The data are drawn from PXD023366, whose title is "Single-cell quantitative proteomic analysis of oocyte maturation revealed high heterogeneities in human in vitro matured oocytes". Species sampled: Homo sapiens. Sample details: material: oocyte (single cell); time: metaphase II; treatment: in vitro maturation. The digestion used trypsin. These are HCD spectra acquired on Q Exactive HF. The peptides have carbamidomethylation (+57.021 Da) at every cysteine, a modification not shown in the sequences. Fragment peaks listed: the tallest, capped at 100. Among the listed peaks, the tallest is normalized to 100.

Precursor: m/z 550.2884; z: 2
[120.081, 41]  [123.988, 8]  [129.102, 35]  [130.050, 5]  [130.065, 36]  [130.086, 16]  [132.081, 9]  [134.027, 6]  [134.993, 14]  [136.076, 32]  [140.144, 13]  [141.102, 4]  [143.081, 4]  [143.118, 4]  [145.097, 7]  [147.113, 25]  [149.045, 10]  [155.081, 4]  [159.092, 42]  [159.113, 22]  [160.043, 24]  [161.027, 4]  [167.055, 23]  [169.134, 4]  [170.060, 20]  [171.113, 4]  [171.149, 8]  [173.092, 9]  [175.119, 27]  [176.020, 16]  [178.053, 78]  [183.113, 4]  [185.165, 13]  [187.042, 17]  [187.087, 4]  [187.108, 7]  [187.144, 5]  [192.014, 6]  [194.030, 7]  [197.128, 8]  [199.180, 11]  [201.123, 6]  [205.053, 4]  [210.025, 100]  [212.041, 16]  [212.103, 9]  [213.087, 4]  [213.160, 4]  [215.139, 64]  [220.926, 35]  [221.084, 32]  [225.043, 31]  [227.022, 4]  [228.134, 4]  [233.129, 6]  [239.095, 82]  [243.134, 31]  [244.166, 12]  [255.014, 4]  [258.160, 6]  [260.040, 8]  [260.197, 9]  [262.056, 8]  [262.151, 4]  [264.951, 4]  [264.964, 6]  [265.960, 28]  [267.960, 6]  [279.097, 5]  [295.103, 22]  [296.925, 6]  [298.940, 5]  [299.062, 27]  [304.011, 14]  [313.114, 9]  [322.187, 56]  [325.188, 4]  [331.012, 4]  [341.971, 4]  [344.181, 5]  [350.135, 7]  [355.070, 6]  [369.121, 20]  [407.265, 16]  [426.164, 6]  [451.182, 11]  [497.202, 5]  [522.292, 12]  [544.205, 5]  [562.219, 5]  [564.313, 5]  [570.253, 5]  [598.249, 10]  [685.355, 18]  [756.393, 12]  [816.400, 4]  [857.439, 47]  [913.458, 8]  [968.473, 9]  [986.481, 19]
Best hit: IETAYDFIK
Assignment confidence: 99%
Modified residues: none | Calculated mass: 1098.5597 Da | Mass error: +2.3 ppm | Explained intensity: 27% | Cleavages seen: 8 of 8 | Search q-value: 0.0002 | From protein: Piwi-like protein 3 (PIWIL3, Q7Z3Z3) | Species: Homo sapiens
Interpreted peaks:
147.113 y1
260.197 y2
407.265 y3
522.292 y4
685.355 y5
756.393 y6
857.439 y7
986.481 y8
243.134 b2
344.181 b3
129.102 y1-H2O
130.086 y1-NH3
968.473 y8-H2O
215.139 a2
350.135 internal AYD
426.164 internal YDF
451.182 internal TAYD
497.202 internal AYDF
120.081 Imm-F
136.076 Imm-Y